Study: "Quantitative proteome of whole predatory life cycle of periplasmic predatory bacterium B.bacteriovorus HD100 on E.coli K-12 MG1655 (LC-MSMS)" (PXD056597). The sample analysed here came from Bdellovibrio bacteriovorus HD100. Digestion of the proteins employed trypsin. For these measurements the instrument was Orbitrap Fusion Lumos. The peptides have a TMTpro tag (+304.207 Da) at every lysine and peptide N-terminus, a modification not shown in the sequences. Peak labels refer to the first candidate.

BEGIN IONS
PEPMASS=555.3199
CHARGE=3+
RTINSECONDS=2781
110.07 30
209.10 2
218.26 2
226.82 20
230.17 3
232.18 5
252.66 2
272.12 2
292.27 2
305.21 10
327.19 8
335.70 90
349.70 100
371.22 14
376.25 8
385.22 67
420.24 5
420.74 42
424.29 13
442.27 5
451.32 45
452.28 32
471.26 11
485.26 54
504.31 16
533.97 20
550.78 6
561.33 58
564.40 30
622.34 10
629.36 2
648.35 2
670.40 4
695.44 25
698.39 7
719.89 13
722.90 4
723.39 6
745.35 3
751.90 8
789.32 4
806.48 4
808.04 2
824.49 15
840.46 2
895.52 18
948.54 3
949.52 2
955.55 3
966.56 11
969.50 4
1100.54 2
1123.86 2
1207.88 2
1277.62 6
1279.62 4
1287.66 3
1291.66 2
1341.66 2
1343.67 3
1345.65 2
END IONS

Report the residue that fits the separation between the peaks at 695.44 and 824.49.
Here the gap is 129.05, a match for glutamate (E) with its residue mass of 129.04.

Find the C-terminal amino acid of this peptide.
K = lysine.

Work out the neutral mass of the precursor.
Computed: 1662.938 Da. Method: (m/z − 1.00728) × 3.

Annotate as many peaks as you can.
imm(H) (110.07); int HA (209.10); int AAE (272.12); intact tag (305.21); b_4++ (349.70); b_1 (376.25); b_5++ (385.22); b_6++ (420.74); y_1 (451.32); b_7++ (485.26); b_2 (504.31); b_8++ (550.78); b_3 (561.33); y_2 (564.40); a_4 (670.40); y_3 (695.44); b_4 (698.39); y_4-H2O (806.48); y_4 (824.49); b_6 (840.46); y_5 (895.52); y_6 (966.56); b_7 (969.50); b_8 (1100.54)

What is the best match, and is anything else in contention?
AQGHAAEMLK
ID confidence: confident, 99%

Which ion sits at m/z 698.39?
m/z 698.39 is identified as b_4, representing the first 4 residues (AQGH), charge 1+.

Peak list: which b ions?
b1, b2, b3, b4, b5, b6, b7 and b8.